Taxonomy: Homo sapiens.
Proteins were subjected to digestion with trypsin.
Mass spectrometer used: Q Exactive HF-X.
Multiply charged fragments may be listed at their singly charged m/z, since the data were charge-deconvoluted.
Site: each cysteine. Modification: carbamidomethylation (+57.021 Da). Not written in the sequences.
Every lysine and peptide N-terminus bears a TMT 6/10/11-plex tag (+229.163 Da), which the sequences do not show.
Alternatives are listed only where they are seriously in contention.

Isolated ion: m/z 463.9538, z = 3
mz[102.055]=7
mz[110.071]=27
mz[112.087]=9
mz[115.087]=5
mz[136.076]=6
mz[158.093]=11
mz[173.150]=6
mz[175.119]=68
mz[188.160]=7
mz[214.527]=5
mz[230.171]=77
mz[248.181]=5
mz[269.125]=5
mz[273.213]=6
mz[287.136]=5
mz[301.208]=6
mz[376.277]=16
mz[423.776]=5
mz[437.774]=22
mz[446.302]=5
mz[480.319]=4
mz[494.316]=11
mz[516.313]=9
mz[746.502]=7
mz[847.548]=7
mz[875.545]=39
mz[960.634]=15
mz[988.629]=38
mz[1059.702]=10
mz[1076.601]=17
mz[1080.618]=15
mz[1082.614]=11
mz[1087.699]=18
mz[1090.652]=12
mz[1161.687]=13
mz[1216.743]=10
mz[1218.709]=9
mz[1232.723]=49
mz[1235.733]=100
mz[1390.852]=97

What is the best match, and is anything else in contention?
1. ASKELVER: firm

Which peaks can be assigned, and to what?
{"102.055": "imm E", "112.087": "imm R-NH3", "158.093": "y1-NH3", "175.119": "y1", "230.171": "intact tag", "273.213": "a1", "287.136": "y2-NH3", "301.208": "b1", "437.774": "b4++", "494.316": "b5++", "516.313": "y4"}

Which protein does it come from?
Eukaryotic translation initiation factor 3 subunit B (EIF3B, P55884), residues 742 to 749.

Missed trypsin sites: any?
The count is 1, after K3.

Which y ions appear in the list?
y1 and y4.

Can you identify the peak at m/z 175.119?
m/z: 175.119 | Ion: y1 | Description: the last residue (R), charge 1+